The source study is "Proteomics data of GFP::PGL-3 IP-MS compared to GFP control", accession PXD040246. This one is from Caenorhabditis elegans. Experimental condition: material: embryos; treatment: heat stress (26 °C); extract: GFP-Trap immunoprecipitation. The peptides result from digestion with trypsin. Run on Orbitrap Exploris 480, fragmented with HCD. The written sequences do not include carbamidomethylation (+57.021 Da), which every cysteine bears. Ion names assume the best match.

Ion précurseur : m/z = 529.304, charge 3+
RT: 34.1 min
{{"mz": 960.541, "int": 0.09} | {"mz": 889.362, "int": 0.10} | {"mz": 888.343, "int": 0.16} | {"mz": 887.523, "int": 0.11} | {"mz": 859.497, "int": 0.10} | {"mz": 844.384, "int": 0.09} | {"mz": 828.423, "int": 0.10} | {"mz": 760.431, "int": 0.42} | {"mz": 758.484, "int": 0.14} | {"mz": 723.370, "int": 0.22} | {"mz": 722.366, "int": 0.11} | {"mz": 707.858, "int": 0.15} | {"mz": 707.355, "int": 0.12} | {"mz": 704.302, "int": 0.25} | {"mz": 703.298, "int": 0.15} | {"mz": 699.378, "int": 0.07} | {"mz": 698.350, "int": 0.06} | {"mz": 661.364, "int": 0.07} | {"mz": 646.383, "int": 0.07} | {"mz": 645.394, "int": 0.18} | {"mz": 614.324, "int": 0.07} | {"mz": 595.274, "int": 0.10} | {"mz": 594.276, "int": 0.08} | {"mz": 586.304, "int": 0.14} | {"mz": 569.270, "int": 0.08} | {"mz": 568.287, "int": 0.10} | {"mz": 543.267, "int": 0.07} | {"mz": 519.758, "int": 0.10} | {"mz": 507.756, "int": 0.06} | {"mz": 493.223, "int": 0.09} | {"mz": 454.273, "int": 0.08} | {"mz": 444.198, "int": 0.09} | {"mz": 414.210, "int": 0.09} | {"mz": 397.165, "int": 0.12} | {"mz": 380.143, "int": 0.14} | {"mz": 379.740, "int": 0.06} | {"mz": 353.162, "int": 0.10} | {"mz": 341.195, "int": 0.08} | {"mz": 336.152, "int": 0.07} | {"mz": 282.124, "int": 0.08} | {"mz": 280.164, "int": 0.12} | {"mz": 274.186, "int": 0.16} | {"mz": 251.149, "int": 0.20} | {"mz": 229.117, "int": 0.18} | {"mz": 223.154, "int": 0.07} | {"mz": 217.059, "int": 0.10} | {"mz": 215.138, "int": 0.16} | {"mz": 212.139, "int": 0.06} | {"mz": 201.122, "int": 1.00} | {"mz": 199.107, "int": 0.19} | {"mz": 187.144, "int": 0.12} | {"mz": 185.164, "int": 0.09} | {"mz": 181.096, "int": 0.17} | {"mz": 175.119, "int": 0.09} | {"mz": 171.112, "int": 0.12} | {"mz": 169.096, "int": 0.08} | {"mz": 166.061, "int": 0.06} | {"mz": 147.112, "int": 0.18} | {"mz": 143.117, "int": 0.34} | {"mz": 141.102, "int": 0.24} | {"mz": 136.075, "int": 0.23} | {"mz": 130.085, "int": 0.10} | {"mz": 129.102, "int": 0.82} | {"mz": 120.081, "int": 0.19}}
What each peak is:
y1 +K 147.112
y5 645.394
y6 +I 758.484
y6(2+) 379.740
y7 +E 887.523
b2 +LH 251.149
b3 +Y 414.210
b5 +AT 586.304
b6 +I 699.378
b7 +E 828.423
y1-H2O 129.102
y1-NH3 130.085
b5-H2O 568.287
b6-H2O(2+) 341.195
a2 223.154
imm. Y 136.075
Rank 1: LHYATIEIEQLKK
ID confidence: very high
Alternative assignments: none close
Formula: C73H120N18O21; Calculated monoisotopic mass: 1584.8875 Da; Bonds covered: 7 of 12; Organism: Caenorhabditis elegans; Order not fixed by the main ion series: L1-H2, A4-T5, E9-K12